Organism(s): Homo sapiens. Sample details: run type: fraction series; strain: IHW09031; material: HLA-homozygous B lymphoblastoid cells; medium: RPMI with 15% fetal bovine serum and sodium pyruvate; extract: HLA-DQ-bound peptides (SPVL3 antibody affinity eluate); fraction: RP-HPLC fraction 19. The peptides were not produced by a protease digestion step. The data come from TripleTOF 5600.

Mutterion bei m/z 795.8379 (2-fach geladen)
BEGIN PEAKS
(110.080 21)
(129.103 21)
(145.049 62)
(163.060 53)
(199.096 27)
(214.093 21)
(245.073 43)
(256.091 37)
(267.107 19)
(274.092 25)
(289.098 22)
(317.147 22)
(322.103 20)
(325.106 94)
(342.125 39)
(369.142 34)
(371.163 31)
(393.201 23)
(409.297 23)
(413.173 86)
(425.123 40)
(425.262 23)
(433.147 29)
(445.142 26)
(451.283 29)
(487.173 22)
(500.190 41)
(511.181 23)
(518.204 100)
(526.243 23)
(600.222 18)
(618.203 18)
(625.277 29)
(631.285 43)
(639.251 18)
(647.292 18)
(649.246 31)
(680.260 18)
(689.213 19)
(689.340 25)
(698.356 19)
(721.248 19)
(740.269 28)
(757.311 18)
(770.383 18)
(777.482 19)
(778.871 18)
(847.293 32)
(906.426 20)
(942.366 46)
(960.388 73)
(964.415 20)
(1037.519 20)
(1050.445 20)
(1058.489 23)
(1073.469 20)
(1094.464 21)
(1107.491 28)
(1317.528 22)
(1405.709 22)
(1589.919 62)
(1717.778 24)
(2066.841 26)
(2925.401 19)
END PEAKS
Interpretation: DEDEEATGILPDEAS
Confidence in the match: high, 90%
Modifications: none
Elemental formula: C64H99N15O32
Cleavages seen: 6 of 14
From protein: Huntingtin (HTT, P42858)
Position in protein: 600-614
Species: Homo sapiens
Observed mass: 1589.661 Da
Fragment assignments:
BEGIN PEAKS
(110.080 21) = unassigned
(129.103 21) = unassigned
(145.049 62) = unassigned
(163.060 53) = unassigned
(199.096 27) = unassigned
(214.093 21) = unassigned
(245.073 43) = b2
(256.091 37) = unassigned
(267.107 19) = unassigned
(274.092 25) = unassigned
(289.098 22) = unassigned
(317.147 22) = unassigned
(322.103 20) = unassigned
(325.106 94) = unassigned
(342.125 39) = int(PDE)
(369.142 34) = unassigned
(371.163 31) = unassigned
(393.201 23) = unassigned
(409.297 23) = unassigned
(413.173 86) = unassigned
(425.123 40) = unassigned
(425.262 23) = unassigned
(433.147 29) = unassigned
(445.142 26) = unassigned
(451.283 29) = unassigned
(487.173 22) = unassigned
(500.190 41) = y5-H2O
(511.181 23) = unassigned
(518.204 100) = y5
(526.243 23) = unassigned
(600.222 18) = unassigned
(618.203 18) = b5
(625.277 29) = unassigned
(631.285 43) = y6
(639.251 18) = unassigned
(647.292 18) = unassigned
(649.246 31) = unassigned
(680.260 18) = unassigned
(689.213 19) = b6
(689.340 25) = unassigned
(698.356 19) = unassigned
(721.248 19) = unassigned
(740.269 28) = unassigned
(757.311 18) = unassigned
(770.383 18) = unassigned
(777.482 19) = unassigned
(778.871 18) = unassigned
(847.293 32) = b8
(906.426 20) = unassigned
(942.366 46) = b9-H2O
(960.388 73) = b9
(964.415 20) = unassigned
(1037.519 20) = unassigned
(1050.445 20) = unassigned
(1058.489 23) = unassigned
(1073.469 20) = b10
(1094.464 21) = unassigned
(1107.491 28) = unassigned
(1317.528 22) = unassigned
(1405.709 22) = unassigned
(1589.919 62) = unassigned
(1717.778 24) = unassigned
(2066.841 26) = unassigned
(2925.401 19) = unassigned
END PEAKS